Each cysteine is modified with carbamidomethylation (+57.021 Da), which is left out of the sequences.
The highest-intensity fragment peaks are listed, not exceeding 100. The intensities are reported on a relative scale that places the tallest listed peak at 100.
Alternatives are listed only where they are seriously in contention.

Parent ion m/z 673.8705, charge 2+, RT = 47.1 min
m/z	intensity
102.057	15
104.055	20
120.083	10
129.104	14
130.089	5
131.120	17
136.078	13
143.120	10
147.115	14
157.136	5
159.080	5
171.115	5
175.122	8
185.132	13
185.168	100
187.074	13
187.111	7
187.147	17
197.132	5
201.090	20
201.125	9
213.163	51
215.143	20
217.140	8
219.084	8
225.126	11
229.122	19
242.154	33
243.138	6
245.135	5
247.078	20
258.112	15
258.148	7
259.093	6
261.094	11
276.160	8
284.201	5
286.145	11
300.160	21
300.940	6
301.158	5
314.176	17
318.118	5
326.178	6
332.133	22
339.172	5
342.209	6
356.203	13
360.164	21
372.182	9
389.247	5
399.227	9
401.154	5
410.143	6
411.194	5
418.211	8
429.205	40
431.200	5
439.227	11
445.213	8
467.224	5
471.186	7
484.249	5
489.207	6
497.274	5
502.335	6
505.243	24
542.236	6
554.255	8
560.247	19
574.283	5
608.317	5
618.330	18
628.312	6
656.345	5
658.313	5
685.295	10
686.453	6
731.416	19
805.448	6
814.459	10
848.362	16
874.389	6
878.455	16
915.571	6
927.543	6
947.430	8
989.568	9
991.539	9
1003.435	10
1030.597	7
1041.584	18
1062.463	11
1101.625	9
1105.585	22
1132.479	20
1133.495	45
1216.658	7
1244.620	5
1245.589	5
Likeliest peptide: LQNLM(+15.99)LLSGGER, probability 99%
Molecular formula: C56H99N17O19S
Monoisotopic mass: 1345.7024 Da
Precursor mass error: +17.9 ppm
Explained intensity: 20%
Cleavages seen: 8 of 11
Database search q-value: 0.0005
Protein match: Chromosome partition protein Smc (smc, A0A2X0QQ28)
Protein positions: 1083-1094
Neutral mass: 1345.726 Da
Order not fixed by the main ion series: L1-Q2, G9-E11
Assigned peaks: 175.12 -> y1+, 418.21 -> y4+, 505.24 -> y5+, 618.33 -> y6+, 731.42 -> y7+, 878.46 -> y8+, 991.54 -> y9+, 1105.59 -> y10+, 242.15 -> b2+, 301.16 -> y6-NH3++, 814.46 -> y8-CH4SO+, 927.54 -> y9-CH4SO+, 1041.58 -> y10-CH4SO+, 608.32 -> y11-H2O++, 225.13 -> b2-NH3+, 339.17 -> b3-NH3+, 102.06 -> immonium E, 104.06 -> immonium M
Likely interfering peptide: MDADTQALLIEK [z=2] - 147.12 -> y1+, 247.08 -> b2+, 276.16 -> y2+, 318.12 -> b3+, 389.25 -> y3+, 686.45 -> y6+, 915.57 -> y8+, 1030.60 -> y9+, 1101.63 -> y10+, 1216.66 -> y11+

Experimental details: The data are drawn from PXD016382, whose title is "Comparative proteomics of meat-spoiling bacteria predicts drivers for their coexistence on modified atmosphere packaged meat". Digestion enzyme: trypsin. Spectra were recorded on Q Exactive HF-X using HCD fragmentation.